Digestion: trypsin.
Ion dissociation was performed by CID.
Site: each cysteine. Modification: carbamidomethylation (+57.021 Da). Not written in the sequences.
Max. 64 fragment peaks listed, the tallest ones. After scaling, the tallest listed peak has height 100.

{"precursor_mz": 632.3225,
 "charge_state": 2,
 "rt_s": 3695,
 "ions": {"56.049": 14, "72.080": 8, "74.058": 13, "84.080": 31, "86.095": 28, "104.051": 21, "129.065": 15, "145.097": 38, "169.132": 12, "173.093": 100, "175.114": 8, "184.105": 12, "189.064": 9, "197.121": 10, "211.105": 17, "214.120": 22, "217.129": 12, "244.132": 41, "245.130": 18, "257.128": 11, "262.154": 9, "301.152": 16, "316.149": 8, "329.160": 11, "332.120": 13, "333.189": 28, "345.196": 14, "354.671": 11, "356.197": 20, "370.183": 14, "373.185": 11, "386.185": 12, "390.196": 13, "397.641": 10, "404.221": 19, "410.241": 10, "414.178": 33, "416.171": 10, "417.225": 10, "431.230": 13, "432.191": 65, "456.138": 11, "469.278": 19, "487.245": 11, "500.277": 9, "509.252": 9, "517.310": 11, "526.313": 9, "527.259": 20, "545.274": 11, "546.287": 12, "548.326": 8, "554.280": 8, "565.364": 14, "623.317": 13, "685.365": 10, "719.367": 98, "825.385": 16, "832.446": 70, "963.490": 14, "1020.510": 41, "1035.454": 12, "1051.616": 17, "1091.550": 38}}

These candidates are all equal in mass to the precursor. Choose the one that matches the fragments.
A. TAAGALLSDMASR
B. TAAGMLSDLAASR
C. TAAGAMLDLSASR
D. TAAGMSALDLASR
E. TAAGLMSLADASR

TAAGMLSDLAASR, choice B.

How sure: near certain
Fragment annotation:
  86.095 L/I immonium
  104.051 M immonium
  129.065 internal-AG
  145.097 a2
  173.093 b2
  244.132 b3
  245.130 internal-ML
  262.154 y2
  301.152 b4
  316.149 internal-LSD
  333.189 y3
  404.221 y4
  414.178 b5-H2O
  432.191 b5
  500.277 y5-NH3
  517.310 y5
  527.259 b6-H2O
  545.274 b6
  546.287 y11++
  623.317 precursor-H2O++
  719.367 y7
  832.446 y8
  963.490 y9
  1020.510 y10
  1091.550 y11